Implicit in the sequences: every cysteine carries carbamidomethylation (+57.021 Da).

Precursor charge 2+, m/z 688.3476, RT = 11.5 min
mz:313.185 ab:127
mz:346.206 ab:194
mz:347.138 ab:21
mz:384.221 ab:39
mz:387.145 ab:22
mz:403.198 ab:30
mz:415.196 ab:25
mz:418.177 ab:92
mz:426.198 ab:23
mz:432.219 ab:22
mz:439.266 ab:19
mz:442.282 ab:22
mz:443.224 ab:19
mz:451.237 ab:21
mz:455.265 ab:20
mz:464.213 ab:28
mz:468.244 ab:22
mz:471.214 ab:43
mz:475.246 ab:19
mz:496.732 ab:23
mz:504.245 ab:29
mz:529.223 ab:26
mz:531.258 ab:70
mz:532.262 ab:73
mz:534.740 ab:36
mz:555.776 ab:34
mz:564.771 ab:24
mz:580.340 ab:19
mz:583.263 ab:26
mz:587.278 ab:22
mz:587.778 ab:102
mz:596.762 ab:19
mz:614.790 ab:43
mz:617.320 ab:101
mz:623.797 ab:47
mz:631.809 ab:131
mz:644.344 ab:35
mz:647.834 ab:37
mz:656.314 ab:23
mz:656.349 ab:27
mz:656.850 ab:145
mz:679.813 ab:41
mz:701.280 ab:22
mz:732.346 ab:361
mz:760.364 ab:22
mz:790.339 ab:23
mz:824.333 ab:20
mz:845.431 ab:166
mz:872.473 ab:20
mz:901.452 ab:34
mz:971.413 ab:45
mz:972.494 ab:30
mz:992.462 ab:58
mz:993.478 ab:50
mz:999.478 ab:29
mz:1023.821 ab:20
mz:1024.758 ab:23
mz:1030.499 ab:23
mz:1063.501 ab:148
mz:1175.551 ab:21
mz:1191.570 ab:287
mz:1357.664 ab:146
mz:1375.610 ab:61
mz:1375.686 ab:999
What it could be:
  IAQAM(ox)IDAAEAAGK	firm
Mods: oxidation on M5
Elemental formula: C57H98N16O21S
Mass error: -0.5 ppm
Matched intensity: 68%
Backbone bonds with an ion: 9 of 13
Source protein: Cysteine synthase (Amuc_2014, B2UP53)
Position in protein: 49-62
Measured neutral mass: 1374.681 Da
Residues whose order the peaks leave open: A11-K14
Peak identities:
mz:313.185 ab:127 b3
mz:346.206 ab:194 y4
mz:347.138 ab:21 int QAM(ox)
mz:384.221 ab:39 b4
mz:387.145 ab:22 ?
mz:403.198 ab:30 ?
mz:415.196 ab:25 ?
mz:418.177 ab:92 ?
mz:426.198 ab:23 ?
mz:432.219 ab:22 ?
mz:439.266 ab:19 ?
mz:442.282 ab:22 ?
mz:443.224 ab:19 ?
mz:451.237 ab:21 ?
mz:455.265 ab:20 ?
mz:464.213 ab:28 ?
mz:468.244 ab:22 ?
mz:471.214 ab:43 ?
mz:475.246 ab:19 y5
mz:496.732 ab:23 y10^2
mz:504.245 ab:29 ?
mz:529.223 ab:26 ?
mz:531.258 ab:70 b5
mz:532.262 ab:73 y11^2
mz:534.740 ab:36 ?
mz:555.776 ab:34 ?
mz:564.771 ab:24 ?
mz:580.340 ab:19 b6-64
mz:583.263 ab:26 ?
mz:587.278 ab:22 y12-18^2
mz:587.778 ab:102 y12-17^2
mz:596.762 ab:19 ?
mz:614.790 ab:43 ?
mz:617.320 ab:101 y7
mz:623.797 ab:47 ?
mz:631.809 ab:131 y13^2
mz:644.344 ab:35 b6
mz:647.834 ab:37 ?
mz:656.314 ab:23 ?
mz:656.349 ab:27 p-64^2
mz:656.850 ab:145 ?
mz:679.813 ab:41 ?
mz:701.280 ab:22 ?
mz:732.346 ab:361 y8
mz:760.364 ab:22 ?
mz:790.339 ab:23 ?
mz:824.333 ab:20 ?
mz:845.431 ab:166 y9
mz:872.473 ab:20 ?
mz:901.452 ab:34 b9
mz:971.413 ab:45 ?
mz:972.494 ab:30 ?
mz:992.462 ab:58 y10
mz:993.478 ab:50 ?
mz:999.478 ab:29 ?
mz:1023.821 ab:20 ?
mz:1024.758 ab:23 ?
mz:1030.499 ab:23 b10
mz:1063.501 ab:148 y11
mz:1175.551 ab:21 ?
mz:1191.570 ab:287 y12
mz:1357.664 ab:146 ?
mz:1375.610 ab:61 ?
mz:1375.686 ab:999 p

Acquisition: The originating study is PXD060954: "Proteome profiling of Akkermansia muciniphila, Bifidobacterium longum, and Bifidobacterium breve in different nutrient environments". The sample comes from Akkermansia muciniphila ATCC BAA-835. Recorded for this sample: strain: ATCC BAA-835; treatment: monoculture; medium: BHI base medium; material: cell pellet; time: 24 h. The peptides result from digestion with trypsin. Instrument | timsTOF Pro.